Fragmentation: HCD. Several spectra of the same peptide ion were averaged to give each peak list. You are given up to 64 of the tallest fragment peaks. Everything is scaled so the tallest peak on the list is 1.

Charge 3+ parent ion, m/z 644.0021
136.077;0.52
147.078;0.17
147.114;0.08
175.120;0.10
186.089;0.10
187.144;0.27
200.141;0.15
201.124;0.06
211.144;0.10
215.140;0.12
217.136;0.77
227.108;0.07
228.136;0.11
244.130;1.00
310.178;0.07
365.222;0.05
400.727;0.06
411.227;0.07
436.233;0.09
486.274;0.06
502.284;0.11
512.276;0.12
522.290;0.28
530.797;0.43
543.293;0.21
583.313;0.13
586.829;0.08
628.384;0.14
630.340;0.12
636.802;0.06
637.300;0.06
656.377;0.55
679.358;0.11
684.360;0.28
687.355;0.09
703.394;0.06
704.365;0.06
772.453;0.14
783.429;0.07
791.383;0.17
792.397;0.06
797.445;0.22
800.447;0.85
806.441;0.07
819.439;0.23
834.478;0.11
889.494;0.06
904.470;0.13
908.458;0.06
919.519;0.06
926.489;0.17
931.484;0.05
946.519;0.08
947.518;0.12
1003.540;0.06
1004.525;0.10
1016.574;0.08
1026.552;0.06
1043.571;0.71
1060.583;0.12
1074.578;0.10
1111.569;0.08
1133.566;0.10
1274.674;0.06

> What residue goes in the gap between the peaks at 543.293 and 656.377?
Between the peaks lies a gap of 113.084, matching leucine or isoleucine (L/I), for which the residue mass is 113.084.

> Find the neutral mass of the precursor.
Taking the proton mass 1.00728 off the m/z and then multiplying by 3 gives 1928.984 Da.

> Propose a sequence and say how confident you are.
SRDIALYGQELTATTYK
Certainty: 99%

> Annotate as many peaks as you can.
immonium Y	136.077
y2-NH3++	147.078
y1+	147.114
y2+	310.178
y3+	411.227
y4+	512.276
b5+	543.293
y5+	583.313
a6+	628.384
b6+	656.377
y6+	684.360
y7+	797.445
b7+	819.439
y8+	926.489
b9+	1004.525
y10+	1111.569
b10+	1133.566

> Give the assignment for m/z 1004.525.
m/z 1004.525 is b9+: the first 9 residues (SRDIALYGQ), charge 1+.

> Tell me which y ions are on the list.
y1, y2, y3, y4, y5, y6, y7, y8 and y10.

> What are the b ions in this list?
b5, b6, b7, b9 and b10.